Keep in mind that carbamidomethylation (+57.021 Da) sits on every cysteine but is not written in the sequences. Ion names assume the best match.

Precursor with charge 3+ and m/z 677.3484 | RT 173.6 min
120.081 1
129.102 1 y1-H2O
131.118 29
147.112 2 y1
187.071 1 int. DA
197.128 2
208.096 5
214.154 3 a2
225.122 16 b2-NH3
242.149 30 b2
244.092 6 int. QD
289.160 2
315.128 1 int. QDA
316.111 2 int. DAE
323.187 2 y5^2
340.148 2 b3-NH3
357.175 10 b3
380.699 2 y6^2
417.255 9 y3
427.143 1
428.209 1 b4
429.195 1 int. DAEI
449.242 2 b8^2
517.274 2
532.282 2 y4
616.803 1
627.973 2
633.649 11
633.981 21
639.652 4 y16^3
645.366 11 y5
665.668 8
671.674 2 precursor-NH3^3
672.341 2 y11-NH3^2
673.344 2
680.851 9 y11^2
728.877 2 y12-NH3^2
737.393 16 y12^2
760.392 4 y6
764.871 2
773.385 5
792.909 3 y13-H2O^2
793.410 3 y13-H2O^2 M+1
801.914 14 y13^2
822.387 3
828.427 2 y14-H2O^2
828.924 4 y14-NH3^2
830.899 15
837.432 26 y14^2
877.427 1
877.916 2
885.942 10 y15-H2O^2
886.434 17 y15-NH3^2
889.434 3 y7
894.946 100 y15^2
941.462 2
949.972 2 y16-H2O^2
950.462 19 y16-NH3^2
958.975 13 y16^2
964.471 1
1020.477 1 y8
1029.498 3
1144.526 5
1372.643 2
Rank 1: LQDAEIARLMEDLDRNK (prob. 0.99)
Mods: none
Formula: C84H144N26O30S
Calculated mass: 2029.0262 Da
Error: -1.4 ppm
Explained intensity: 74%
Bonds covered: 14 of 16
Protein match: Protein S100-A6 (S100A6, P06703)
Observed mass: 2029.023 Da

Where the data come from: This one is from Homo sapiens. Sample conditions: material: colorectal tissue, microdissected cells (FFPE); clinical group: normal mucosa. Peptides were generated by digestion with trypsin. The data were collected using HCD fragmentation.